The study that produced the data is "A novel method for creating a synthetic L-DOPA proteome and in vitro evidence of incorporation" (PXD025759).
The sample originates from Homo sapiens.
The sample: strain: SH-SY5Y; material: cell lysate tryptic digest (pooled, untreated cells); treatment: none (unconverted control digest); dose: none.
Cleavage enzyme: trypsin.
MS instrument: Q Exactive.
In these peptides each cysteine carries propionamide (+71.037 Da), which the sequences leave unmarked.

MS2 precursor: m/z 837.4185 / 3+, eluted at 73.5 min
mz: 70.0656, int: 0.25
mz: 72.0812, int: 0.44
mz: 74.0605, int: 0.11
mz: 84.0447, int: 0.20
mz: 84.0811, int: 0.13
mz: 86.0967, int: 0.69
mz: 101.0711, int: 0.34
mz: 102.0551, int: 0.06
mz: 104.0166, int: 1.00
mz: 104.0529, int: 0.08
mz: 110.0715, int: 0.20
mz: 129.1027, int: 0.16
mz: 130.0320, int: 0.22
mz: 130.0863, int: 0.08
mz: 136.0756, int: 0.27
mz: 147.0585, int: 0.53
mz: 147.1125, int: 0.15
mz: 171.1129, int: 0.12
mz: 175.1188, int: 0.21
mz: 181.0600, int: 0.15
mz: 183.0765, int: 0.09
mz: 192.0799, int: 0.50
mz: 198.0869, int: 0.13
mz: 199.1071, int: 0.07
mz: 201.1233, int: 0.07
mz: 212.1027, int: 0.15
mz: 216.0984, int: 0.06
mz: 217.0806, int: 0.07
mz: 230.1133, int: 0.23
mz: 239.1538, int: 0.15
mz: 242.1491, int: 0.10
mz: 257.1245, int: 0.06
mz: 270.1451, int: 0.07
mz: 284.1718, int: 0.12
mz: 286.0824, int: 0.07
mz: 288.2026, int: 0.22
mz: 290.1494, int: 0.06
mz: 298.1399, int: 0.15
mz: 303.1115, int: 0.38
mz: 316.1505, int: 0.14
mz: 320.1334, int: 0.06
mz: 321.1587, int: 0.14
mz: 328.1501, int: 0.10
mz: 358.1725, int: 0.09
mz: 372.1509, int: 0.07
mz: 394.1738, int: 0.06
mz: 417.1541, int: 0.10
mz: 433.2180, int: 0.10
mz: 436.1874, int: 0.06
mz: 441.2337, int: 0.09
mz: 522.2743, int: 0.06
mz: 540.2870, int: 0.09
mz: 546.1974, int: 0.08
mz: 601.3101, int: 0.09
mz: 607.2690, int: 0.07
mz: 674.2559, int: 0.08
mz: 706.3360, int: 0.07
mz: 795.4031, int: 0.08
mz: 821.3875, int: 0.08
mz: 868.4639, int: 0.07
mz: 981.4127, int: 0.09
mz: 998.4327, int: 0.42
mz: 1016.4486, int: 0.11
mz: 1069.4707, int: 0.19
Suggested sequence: CQNEQLQTAVTQQVSQIQQHK
Probability: 90%
Chemical formula: C103H172N34O37S
Explained intensity: 47%
From protein: General vesicular transport factor p115 (USO1, O60763)
Protein positions: 678-698
Species: Homo sapiens
Observed mass: 2509.234 Da
Order not fixed by the main ion series: C1-Q2, L6-T8, A9-V14, S15-I17
Ions assigned: 72.08 (imm. V), 74.06 (y1++), 84.04 (imm. E-H2O), 84.08 (imm. K-NH3), 86.10 (imm. L/I), 101.07 (imm. Q), 102.06 (imm. E), 110.07 (imm. H), 129.10 (y1-H2O), 130.09 (y1-NH3), 147.06 (a1), 147.11 (y1), 284.17 (y2), 286.08 (b2-NH3), 303.11 (b2), 358.17 (internal TQQ), 372.15 (internal QNE), 417.15 (b3), 522.27 (y4-H2O), 540.29 (y4), 546.20 (b4), 674.26 (b5), 868.46 (y7), 998.43 (b8-H2O), 1016.45 (b8), 1069.47 (b9-H2O)